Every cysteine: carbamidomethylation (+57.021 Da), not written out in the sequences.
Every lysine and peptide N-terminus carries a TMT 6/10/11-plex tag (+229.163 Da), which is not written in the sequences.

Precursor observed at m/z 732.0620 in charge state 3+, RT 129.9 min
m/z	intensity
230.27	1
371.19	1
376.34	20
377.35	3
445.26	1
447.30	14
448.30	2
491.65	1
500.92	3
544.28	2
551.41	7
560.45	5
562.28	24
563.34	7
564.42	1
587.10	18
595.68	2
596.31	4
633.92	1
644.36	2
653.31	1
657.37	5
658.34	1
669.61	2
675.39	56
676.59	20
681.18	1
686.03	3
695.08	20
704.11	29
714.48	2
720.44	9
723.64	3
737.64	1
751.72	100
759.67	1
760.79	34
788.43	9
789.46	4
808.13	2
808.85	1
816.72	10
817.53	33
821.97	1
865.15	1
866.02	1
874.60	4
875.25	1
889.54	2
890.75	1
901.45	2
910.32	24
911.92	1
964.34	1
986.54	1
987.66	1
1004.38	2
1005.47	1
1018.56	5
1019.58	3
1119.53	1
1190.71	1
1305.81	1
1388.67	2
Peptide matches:
- MEANITETADTIIDAK [99%]
Modifications: only the fixed ones | Formula: C88[13C]8H162N20[15N]2O33S | Theoretical neutral mass: 2193.1604 Da | Precursor mass error: +1.7 ppm | Matched intensity: 79% | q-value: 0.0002 | From protein: dihydropyrimidinase (PAPYR_8362, A0ABQ8UDF3) | Protein positions: 32-47 | Neutral mass: 2193.164 Da | Order taken from the database: M1-A3, N4-E7, D10-I13
Assignments:
230.27	1	unknown
371.19	1	unknown
376.34	20	y1
377.35	3	y1 13C
445.26	1	unknown
447.30	14	y2
448.30	2	y2 13C
491.65	1	unknown
500.92	3	unknown
544.28	2	unknown
551.41	7	b8-H2O^2
560.45	5	b8^2
562.28	24	y3
563.34	7	y3 13C
564.42	1	unknown
587.10	18	b9-H2O^2
595.68	2	b9^2
596.31	4	unknown
633.92	1	unknown
644.36	2	unknown
653.31	1	unknown
657.37	5	unknown
658.34	1	unknown
669.61	2	unknown
675.39	56	y4 or b4
676.59	20	unknown
681.18	1	unknown
686.03	3	unknown
695.08	20	b11-H2O^2 or y11-H2O^2
704.11	29	y11^2 or b11^2
714.48	2	unknown
720.44	9	unknown
723.64	3	unknown
737.64	1	unknown
751.72	100	b12-H2O^2 or y12-H2O^2
759.67	1	unknown
760.79	34	y12^2 or b12^2
788.43	9	y5 or b5
789.46	4	unknown
808.13	2	unknown
808.85	1	unknown
816.72	10	unknown
817.53	33	y13^2
821.97	1	unknown
865.15	1	unknown
866.02	1	unknown
874.60	4	b14^2
875.25	1	unknown
889.54	2	unknown
890.75	1	unknown
901.45	2	unknown
910.32	24	b15^2
911.92	1	unknown
964.34	1	unknown
986.54	1	unknown
987.66	1	unknown
1004.38	2	unknown
1005.47	1	unknown
1018.56	5	b7
1019.58	3	b7 13C
1119.53	1	unknown
1190.71	1	unknown
1305.81	1	unknown
1388.67	2	unknown

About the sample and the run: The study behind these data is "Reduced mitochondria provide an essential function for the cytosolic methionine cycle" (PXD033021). Sample origin: Paratrimastix pyriformis. Experimental condition: material: cells; tmt channels: differential centrifugation subcellular fractions (LOPIT). Digested with trypsin. How were the spectra acquired? On Orbitrap Fusion, using CID. Fragments were measured at unit resolution, so match them within 0.5 m/z.